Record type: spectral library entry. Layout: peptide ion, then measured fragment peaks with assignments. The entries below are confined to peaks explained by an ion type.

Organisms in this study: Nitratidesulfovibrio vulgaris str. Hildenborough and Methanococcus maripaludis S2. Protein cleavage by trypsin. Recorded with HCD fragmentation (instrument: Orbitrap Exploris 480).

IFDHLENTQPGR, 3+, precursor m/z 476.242
[101.071, 12] = Imm-Q
[110.071, 10] = Imm-H
[120.081, 13] = Imm-F
[165.100, 9] = y3^2+
[175.121, 13] = y1
[233.165, 11] = a2
[329.194, 100] = y3
[400.163, 13] = internal FDH
[457.253, 12] = y4
[485.736, 10] = b8^2+
[513.239, 9] = b4
[657.318, 15] = y11^2+
[672.341, 10] = y6
[755.373, 12] = b6
[801.384, 12] = y7
[869.416, 14] = b7
Conf.: 99%

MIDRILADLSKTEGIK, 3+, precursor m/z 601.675
[104.053, 21] = Imm-M
[129.102, 46] = y1-H2O
[130.087, 25] = y1-NH3
[147.113, 33] = y1
[201.124, 9] = internal LS
[216.135, 7] = internal SK
[217.137, 32] = a2
[317.220, 14] = y3
[381.722, 15] = y7^2+
[438.264, 31] = y8^2+
[464.751, 12] = b8^2+
[495.778, 7] = y9^2+
[516.261, 8] = b4
[529.300, 7] = y5-H2O
[547.310, 33] = y5
[595.670, 18] = precursor-H2O^3+
[629.347, 19] = b5
[675.406, 25] = y6
[742.430, 19] = b6
[744.424, 8] = y7-H2O
[762.437, 55] = y7
[772.417, 11] = b14^2+
[779.945, 33] = y14^2+
[813.468, 15] = b7
[836.488, 32] = y15^2+
[875.524, 13] = y8
[928.495, 100] = b8
[990.552, 14] = y9
[1041.579, 23] = b9
[1061.591, 13] = y10
[1128.609, 18] = b10
Conf.: 99%

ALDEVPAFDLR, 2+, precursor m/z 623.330
[120.081, 10] = Imm-F
[157.134, 17] = a2
[175.120, 7] = y1
[185.129, 10] = b2
[201.124, 4] = internal LD-CO
[229.119, 4] = internal LD
[245.078, 15] = internal DE
[288.204, 19] = y2
[300.157, 14] = b3
[344.146, 9] = internal DEV
[358.163, 4] = internal LDE
[359.698, 4] = y6^2+
[401.204, 5] = a4
[429.198, 14] = b4
[718.391, 100] = y6
[817.459, 11] = y7
[946.505, 7] = y8
[1061.532, 21] = y9
Conf.: 99%

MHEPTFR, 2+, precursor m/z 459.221
[104.054, 11] = Imm-M
[110.072, 14] = Imm-H
[175.120, 22] = y1
[241.113, 12] = a2
[269.108, 58] = b2
[380.141, 6] = b3-H2O
[393.700, 43] = y6^2+
[398.151, 25] = b3
[520.290, 100] = y4
[631.326, 10] = y5-H2O
[649.333, 69] = y5
[786.395, 18] = y6
Conf.: 98%